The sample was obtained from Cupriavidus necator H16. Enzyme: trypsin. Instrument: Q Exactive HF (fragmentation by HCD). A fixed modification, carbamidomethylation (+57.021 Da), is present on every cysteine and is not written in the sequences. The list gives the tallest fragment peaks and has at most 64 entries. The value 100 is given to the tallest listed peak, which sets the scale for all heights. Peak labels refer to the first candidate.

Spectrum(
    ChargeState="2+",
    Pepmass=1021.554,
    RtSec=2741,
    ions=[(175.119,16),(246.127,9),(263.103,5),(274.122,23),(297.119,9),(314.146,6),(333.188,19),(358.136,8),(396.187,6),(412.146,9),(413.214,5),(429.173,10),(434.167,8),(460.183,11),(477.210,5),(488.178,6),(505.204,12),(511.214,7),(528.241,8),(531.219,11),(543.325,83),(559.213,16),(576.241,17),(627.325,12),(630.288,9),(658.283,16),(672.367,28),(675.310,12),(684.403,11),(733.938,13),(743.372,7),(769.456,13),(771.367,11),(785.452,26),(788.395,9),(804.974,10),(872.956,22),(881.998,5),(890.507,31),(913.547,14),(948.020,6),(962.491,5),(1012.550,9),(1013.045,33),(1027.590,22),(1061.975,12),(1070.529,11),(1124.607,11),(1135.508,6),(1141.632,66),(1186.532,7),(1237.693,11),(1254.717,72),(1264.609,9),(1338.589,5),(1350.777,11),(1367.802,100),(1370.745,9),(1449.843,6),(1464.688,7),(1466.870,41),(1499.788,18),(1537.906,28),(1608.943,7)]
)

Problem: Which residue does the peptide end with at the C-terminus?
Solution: Arginine, written R.

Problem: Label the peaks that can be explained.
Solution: y1 +R at 175.119, y3 +GT at 333.188, y5 +PI at 543.325, y6 +E at 672.367, y7 +L at 785.452, y8 +K at 913.547, y9 +N at 1027.590, y10 +N at 1141.632, y11 +L at 1254.717, y12 +L at 1367.802, y12^2 at 684.403, y13 +V at 1466.870, y13^2 at 733.938, y14 +A at 1537.906, y14^2 at 769.456, y15 +A at 1608.943, y15^2 at 804.974, y17^2 +GN at 890.507, y18^2 +D at 948.020, b2 +FD at 263.103, b4 +GN at 434.167, b5 +A at 505.204, b6 +A at 576.241, b7 +V at 675.310, b8 +L at 788.395, b13 at 1370.745, b14 +E at 1499.788, y10-NH3 at 1124.607, y11-NH3 at 1237.693, y12-NH3 at 1350.777, y13-NH3 at 1449.843, y17-NH3^2 at 881.998, b5-NH3 at 488.178, b6-NH3 at 559.213, b7-NH3 at 658.283, b8-NH3 at 771.367, a5 at 477.210, precursor-H2O^2 at 1012.550, precursor-NH3^2 at 1013.045, internal GNAA at 314.146, internal DGNA at 358.136

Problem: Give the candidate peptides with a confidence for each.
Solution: FDGNAAVLLNNKLEPIGTR (confident, 99%)

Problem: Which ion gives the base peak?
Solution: Peak at m/z 1367.802, assigned y12: the last 12 residues (LLNNKLEPIGTR), charge 1+.

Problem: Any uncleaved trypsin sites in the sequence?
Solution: 1 missed, following K12.